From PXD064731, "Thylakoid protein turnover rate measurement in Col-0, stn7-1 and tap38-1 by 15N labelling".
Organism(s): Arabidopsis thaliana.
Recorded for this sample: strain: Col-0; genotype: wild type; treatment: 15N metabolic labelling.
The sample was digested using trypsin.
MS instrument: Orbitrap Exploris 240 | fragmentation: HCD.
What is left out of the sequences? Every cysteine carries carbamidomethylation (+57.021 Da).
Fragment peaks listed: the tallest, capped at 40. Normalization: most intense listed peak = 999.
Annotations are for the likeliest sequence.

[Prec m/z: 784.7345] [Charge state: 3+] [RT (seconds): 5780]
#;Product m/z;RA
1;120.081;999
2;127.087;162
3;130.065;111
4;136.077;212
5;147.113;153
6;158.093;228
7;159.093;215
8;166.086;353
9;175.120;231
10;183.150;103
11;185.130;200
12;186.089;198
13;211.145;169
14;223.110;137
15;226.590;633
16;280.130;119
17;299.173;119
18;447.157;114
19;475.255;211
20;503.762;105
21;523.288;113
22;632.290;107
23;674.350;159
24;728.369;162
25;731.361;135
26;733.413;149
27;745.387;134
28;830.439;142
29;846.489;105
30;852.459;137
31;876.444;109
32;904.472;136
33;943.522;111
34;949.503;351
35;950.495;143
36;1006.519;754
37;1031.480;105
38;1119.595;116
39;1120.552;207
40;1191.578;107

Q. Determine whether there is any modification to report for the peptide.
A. No modification to report.

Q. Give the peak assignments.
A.
y1 147.113
y4 523.288
y7 852.459
y8 949.503
y8^2+ 475.255
y9 1006.519
y9^2+ 503.762
y10 1119.595
b2 186.089
b6 674.350
b7 745.387
b8 876.444
b7-NH3 728.369
a2 158.093
internal-LA 185.130
internal-AMED 447.157
F immonium 120.081
Y immonium 136.077

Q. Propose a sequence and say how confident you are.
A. {"NAFDLLAMEDLIGPDTLNYVK": "99%"}

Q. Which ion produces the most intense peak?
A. The ion at m/z 120.081 is F immonium, corresponding to the immonium ion of phenylalanine.